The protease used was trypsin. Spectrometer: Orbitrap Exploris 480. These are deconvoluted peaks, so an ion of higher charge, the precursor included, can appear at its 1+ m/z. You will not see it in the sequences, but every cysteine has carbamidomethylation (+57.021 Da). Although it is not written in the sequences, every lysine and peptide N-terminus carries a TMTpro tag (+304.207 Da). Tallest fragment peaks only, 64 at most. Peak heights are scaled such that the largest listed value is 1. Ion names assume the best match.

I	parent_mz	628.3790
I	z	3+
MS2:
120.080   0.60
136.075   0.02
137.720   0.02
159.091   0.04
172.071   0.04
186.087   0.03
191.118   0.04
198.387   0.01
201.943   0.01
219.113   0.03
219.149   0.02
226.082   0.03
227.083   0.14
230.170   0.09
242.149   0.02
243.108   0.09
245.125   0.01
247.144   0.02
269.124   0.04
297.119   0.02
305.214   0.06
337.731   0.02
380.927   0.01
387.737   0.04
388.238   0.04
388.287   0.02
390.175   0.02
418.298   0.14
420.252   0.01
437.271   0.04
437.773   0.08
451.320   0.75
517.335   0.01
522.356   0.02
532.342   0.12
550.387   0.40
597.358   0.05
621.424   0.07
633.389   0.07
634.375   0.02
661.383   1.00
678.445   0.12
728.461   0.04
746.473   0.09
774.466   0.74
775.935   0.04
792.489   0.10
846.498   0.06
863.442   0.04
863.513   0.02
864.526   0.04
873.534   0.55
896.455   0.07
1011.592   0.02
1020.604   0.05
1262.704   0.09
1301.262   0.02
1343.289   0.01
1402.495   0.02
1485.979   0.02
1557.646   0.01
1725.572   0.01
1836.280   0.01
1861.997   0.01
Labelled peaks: 120.080 = immonium F; 172.071 = internal NG; 186.087 = internal AN; 191.118 = internal FA-CO; 219.113 = internal FA; 219.149 = internal VF-CO; 243.108 = internal ANG; 247.144 = internal VF; 305.214 = tag ion; 388.238 = y5-NH3++; 390.175 = internal FANG; 418.298 = b1; 451.320 = y1; 532.342 = b2; 550.387 = y2; 621.424 = y3; 633.389 = a3; 661.383 = b3; 678.445 = y4; 746.473 = a4; 774.466 = b4; 792.489 = y5; 846.498 = y6-NH3; 873.534 = b5; 1020.604 = b6; 1262.704 = b9
First choice: INEIVFANGAVK
P(correct): 0.99
PTMs: only the fixed ones; Error: -1.1 ppm; Matched intensity: 82%